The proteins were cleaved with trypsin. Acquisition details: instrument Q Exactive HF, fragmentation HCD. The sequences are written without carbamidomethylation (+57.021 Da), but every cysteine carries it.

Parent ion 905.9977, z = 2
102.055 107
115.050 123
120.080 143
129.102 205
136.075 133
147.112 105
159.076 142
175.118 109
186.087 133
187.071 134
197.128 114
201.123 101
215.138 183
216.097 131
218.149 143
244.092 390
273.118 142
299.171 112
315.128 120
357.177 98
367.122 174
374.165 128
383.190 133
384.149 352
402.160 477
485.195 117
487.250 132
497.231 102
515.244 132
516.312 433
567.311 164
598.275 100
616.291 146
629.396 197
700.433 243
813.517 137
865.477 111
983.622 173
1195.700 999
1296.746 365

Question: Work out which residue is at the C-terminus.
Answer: It is lysine (K).

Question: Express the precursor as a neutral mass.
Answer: Taking the proton mass 1.00728 off the m/z and then multiplying by 2 gives 1809.981 Da.

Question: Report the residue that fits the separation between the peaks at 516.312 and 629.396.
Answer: The spacing comes out at 113.084. That corresponds to leucine or isoleucine (L/I), residue mass 113.084.

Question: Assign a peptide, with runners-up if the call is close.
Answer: SAGGEITPDGLLAIGQIAK
Confidence: 99%

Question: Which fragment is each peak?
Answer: 147.112 (y1); 218.149 (y2); 516.312 (y5); 629.396 (y6); 700.433 (y7); 813.517 (y8); 983.622 (y10); 1195.700 (y12); 1296.746 (y13); 159.076 (b2); 216.097 (b3); 273.118 (b4); 402.160 (b5); 515.244 (b6); 616.291 (b7); 129.102 (y1-H2O); 201.123 (y2-NH3); 384.149 (b5-H2O); 497.231 (b6-H2O); 598.275 (b7-H2O); 374.165 (a5); 487.250 (a6); 115.050 (int. GG); 186.087 (int. GQ); 187.071 (int. GE); 197.128 (int. IT-H2O); 215.138 (int. IT); 244.092 (int. GGE); 299.171 (int. IGQ); 315.128 (int. AGGE); 357.177 (int. GGEI); 383.190 (int. PDGL); 567.311 (int. PDGLLA); 102.055 (E immonium)

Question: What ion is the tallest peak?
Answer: The signal at m/z 1195.700 corresponds to y12, namely the last 12 residues (PDGLLAIGQIAK), charge 1+.